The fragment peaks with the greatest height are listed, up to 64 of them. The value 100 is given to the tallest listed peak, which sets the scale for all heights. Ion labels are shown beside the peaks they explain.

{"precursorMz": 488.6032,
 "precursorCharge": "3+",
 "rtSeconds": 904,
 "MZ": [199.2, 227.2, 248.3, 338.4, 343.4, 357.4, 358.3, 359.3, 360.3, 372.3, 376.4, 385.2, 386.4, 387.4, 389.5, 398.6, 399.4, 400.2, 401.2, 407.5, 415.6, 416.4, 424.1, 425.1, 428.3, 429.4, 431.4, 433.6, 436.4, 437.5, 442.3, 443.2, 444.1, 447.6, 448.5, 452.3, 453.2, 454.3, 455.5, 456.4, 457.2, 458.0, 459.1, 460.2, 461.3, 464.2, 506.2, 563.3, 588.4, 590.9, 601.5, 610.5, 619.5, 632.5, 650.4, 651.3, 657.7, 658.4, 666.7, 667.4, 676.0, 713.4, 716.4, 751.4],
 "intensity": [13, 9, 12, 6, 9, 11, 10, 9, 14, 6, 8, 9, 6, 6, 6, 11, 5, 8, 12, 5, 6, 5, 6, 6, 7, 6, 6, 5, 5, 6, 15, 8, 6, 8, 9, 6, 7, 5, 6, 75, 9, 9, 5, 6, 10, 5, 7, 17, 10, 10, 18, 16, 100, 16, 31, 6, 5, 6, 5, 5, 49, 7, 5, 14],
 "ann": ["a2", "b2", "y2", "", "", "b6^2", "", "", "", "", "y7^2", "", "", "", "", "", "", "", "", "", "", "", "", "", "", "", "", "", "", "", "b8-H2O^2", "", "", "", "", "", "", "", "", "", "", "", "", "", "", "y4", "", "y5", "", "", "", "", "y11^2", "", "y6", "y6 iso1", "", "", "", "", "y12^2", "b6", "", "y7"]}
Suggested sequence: ILKQETTSVSETK - near certain
Modified residues: none
Share of listed intensity explained: 40%
Bonds covered: 7 of 12
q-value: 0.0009
Observed mass: 1462.788 Da

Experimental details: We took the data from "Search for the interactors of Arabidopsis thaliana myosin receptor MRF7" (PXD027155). This sample is of Arabidopsis thaliana origin. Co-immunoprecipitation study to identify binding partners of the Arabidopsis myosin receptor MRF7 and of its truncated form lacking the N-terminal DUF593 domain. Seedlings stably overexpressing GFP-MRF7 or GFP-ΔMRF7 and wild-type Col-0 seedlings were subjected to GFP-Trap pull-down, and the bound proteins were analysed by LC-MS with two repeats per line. Recorded for this sample: strain: Col-0; material: whole seedlings; genotype: overexpression of GFP-MRF7; treatment: GFP-Trap pull-down; time: 2 weeks; medium: half-strength MS agar; extract: GFP-Trap co-immunoprecipitate, in-gel trypsin digest. The proteins had been digested by trypsin. Precursors were fragmented using CID; instrument: LTQ Orbitrap Velos. Fragment masses are of low resolution, good to about 0.5 m/z.